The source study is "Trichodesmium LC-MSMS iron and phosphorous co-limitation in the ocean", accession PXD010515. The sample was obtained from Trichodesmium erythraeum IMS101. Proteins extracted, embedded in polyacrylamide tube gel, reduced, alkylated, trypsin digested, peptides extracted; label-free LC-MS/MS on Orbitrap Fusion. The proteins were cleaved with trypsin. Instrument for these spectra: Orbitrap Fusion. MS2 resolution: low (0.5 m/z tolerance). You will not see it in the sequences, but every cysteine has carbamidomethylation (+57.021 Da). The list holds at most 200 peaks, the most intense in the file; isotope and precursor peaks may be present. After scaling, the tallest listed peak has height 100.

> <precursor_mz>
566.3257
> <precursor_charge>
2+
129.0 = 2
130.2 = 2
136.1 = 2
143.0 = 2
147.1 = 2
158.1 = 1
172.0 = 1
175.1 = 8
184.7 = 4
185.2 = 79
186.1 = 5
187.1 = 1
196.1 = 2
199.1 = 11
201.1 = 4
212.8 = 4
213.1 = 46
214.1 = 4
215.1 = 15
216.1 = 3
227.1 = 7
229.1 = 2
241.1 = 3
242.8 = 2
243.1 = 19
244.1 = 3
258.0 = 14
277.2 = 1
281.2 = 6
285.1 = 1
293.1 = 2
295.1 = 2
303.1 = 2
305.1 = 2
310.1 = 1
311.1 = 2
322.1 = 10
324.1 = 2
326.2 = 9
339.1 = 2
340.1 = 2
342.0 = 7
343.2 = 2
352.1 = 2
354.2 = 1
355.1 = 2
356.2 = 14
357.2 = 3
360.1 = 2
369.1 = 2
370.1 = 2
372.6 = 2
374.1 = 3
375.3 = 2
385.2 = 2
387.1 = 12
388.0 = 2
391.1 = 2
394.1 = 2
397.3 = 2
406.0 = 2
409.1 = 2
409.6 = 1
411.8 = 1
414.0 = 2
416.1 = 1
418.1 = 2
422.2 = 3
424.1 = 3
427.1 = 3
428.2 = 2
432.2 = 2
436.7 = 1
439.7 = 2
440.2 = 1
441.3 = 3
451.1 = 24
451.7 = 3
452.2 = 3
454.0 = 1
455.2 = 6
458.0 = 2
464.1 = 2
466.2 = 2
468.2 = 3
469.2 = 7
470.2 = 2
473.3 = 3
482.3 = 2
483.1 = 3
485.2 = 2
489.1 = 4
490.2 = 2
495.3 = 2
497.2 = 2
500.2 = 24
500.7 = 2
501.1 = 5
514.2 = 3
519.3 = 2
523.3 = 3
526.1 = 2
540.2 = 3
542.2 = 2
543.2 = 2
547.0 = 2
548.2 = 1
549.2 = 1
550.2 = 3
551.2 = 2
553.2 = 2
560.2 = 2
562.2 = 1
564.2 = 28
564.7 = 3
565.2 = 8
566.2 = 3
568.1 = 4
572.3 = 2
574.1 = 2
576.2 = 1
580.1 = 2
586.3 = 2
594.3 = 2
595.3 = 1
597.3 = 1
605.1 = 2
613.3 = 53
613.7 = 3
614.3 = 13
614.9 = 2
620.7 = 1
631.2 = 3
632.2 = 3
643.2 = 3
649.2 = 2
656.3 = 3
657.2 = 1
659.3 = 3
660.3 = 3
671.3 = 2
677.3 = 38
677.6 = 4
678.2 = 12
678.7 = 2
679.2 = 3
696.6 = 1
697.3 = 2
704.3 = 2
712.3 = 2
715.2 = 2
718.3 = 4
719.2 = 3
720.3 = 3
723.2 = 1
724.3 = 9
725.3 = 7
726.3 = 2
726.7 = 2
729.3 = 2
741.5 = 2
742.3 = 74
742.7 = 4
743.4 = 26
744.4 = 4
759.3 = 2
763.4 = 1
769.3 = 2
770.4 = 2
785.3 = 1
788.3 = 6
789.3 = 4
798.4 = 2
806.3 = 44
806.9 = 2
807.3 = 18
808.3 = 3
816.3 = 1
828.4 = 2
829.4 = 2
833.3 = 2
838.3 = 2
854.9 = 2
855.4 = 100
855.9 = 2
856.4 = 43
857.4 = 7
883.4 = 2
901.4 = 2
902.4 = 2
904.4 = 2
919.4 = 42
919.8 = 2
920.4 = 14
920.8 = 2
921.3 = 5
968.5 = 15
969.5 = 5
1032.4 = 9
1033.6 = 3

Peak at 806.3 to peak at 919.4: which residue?
The gap comes to 113.1. The residue that fits is leucine or isoleucine (L/I), residue mass 113.1.

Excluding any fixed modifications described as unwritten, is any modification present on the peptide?
Yes; oxidation on M8.

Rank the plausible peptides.
VLLELLEM[+15.9949]R, 0.99

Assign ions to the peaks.
185.2,a2+
213.1,b2+
806.3,y6+
919.4,y7+
677.3,y5+
564.2,y4+
451.1,y3+
322.1,y2+
1032.4,y8+
326.2,b3+
175.1,y1+
455.2,b4+
788.3,y6-H2O+
659.3,y5-H2O+
550.2,b5-H2O+
1033.6,y8+ M+1

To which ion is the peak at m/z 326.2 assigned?
The peak at m/z 326.2 is assigned to b3+, which represents the first 3 residues (VLL), charge 1+.

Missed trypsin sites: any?
There are none.